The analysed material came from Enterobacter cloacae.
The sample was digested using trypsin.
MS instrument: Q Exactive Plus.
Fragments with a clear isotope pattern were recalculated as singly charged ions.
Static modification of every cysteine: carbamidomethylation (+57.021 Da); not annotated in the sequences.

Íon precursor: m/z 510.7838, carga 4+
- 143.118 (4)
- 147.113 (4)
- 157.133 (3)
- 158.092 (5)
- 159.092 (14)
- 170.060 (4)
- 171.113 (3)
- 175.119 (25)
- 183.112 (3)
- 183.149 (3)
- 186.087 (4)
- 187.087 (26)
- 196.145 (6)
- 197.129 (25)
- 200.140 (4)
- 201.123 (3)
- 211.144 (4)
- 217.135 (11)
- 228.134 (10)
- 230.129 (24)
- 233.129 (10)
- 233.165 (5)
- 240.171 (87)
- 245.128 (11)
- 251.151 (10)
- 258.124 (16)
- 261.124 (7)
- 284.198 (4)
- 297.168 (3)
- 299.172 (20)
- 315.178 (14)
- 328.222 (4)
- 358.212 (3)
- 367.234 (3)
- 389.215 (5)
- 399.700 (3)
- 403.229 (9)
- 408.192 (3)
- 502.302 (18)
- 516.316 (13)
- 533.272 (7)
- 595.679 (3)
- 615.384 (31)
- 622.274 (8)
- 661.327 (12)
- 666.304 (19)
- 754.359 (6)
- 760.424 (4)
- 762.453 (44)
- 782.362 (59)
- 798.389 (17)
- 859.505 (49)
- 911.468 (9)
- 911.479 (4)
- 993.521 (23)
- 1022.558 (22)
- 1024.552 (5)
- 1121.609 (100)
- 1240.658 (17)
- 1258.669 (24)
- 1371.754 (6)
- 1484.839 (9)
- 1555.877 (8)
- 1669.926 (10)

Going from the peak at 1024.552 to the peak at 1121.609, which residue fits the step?
The gap amounts to 97.057; the matching residue is proline (P) at residue mass 97.053.

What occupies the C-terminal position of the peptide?
Arginine (R).

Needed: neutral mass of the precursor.
In daltons, 2039.106, from (m/z − 1.00728) × 4.

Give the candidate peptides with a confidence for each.
AWLNALLHPIIHQETQR, probability 0.99

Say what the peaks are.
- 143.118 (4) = ?
- 147.113 (4) = ?
- 157.133 (3) = ?
- 158.092 (5) = y1-NH3
- 159.092 (14) = immonium W
- 170.060 (4) = ?
- 171.113 (3) = ?
- 175.119 (25) = y1
- 183.112 (3) = ?
- 183.149 (3) = ?
- 186.087 (4) = ?
- 187.087 (26) = ?
- 196.145 (6) = ?
- 197.129 (25) = ?
- 200.140 (4) = ?
- 201.123 (3) = ?
- 211.144 (4) = ?
- 217.135 (11) = ?
- 228.134 (10) = ?
- 230.129 (24) = a2
- 233.129 (10) = ?
- 233.165 (5) = ?
- 240.171 (87) = ?
- 245.128 (11) = ?
- 251.151 (10) = ?
- 258.124 (16) = b2
- 261.124 (7) = ?
- 284.198 (4) = ?
- 297.168 (3) = ?
- 299.172 (20) = int LNA
- 315.178 (14) = ?
- 328.222 (4) = ?
- 358.212 (3) = ?
- 367.234 (3) = ?
- 389.215 (5) = ?
- 399.700 (3) = y6²⁺
- 403.229 (9) = ?
- 408.192 (3) = ?
- 502.302 (18) = ?
- 516.316 (13) = ?
- 533.272 (7) = y4
- 595.679 (3) = ?
- 615.384 (31) = ?
- 622.274 (8) = ?
- 661.327 (12) = y5
- 666.304 (19) = ?
- 754.359 (6) = ?
- 760.424 (4) = ?
- 762.453 (44) = ?
- 782.362 (59) = ?
- 798.389 (17) = y6
- 859.505 (49) = ?
- 911.468 (9) = y7
- 911.479 (4) = ?
- 993.521 (23) = ?
- 1022.558 (22) = ?
- 1024.552 (5) = y8
- 1121.609 (100) = y9
- 1240.658 (17) = y10-H2O
- 1258.669 (24) = y10
- 1371.754 (6) = y11
- 1484.839 (9) = y12
- 1555.877 (8) = y13
- 1669.926 (10) = y14

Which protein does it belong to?
Dephospho-CoA kinase (coaE, A0A7H8U959), residues 82 to 98.

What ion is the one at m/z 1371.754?
Ion: y11. m/z: 1371.754. Corresponds to the last 11 residues (LHPIIHQETQR), charge 1+.